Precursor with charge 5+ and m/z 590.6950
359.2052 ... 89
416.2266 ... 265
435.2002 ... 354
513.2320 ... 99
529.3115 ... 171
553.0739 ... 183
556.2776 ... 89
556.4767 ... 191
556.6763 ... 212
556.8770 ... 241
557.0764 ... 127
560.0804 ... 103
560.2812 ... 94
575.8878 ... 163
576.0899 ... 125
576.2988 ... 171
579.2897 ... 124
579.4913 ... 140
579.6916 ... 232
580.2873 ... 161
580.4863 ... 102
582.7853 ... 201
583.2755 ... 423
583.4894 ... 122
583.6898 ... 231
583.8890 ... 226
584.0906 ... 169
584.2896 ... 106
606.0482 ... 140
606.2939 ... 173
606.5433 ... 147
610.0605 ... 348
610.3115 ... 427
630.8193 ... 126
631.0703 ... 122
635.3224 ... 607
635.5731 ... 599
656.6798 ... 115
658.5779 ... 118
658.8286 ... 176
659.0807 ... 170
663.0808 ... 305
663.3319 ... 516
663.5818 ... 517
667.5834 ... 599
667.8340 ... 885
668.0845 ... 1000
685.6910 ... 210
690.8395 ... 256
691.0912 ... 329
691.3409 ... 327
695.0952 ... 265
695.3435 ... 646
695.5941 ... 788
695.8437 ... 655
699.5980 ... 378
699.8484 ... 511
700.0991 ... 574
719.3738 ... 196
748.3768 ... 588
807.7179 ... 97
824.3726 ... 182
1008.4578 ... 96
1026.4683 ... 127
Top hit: GPQETGSHTSGSRPPAPSSHGSLAHLGPSR
Certainty: 60%
Other contenders: something unlisted (40%)
Peaks accounted for: 359.21 -> y3 +PSR; 416.23 -> y4 +G; 529.31 -> y5 +L; 656.68 -> y20^3; 685.69 -> y21^3 +S; 719.37 -> y22^3 +T; 579.29 -> y29^5; 513.23 -> b5; 807.72 -> b25^3; 579.49 -> y29^5 iso1; 579.69 -> y29^5 iso2

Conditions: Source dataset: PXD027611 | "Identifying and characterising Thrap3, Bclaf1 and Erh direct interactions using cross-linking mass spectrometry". The sample under study is from Mus musculus. Experimental condition: strain: mouse embryonic stem cells; material: nuclear extract; treatment: DSSO cross-linking; extract: anti-ARID1A immunoprecipitation, high-pH reversed-phase fractionated. Proteins were cut into peptides with trypsin. Which instrument and fragmentation? Orbitrap Fusion Lumos and CID.